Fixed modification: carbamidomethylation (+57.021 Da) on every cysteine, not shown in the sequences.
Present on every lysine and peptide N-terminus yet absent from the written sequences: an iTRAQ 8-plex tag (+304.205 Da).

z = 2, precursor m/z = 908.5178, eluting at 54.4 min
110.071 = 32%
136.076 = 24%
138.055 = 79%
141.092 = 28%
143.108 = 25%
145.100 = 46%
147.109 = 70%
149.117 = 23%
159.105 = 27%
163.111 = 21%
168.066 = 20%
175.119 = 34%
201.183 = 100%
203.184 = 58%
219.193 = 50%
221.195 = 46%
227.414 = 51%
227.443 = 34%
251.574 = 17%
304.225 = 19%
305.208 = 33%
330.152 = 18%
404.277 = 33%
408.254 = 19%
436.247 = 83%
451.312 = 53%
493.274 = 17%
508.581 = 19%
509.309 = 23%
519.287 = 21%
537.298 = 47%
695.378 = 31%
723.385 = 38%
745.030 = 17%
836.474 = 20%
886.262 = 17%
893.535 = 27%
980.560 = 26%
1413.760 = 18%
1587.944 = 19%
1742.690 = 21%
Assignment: MTWISPMTLK [99%]
Calculated monoisotopic mass: 1815.0248 Da; Backbone bonds with an ion: 6 of 9; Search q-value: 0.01
Labelled peaks:
mz,ion
451.312,y1
893.535,y5
980.560,y6
436.247,b1
537.298,b2
723.385,b3
836.474,b4
519.287,b2-H2O
408.254,a1
509.309,a2
695.378,a3
305.208,intact tag

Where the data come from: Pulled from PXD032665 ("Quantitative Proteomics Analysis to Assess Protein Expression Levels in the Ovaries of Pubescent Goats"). Sample organism: Capra hircus. The sample: strain: Anhui white goat; material: ovary; itraq mix: prepubertal and pubertal ovaries. Enzymatic digestion was performed using trypsin. Acquired on Q Exactive HF.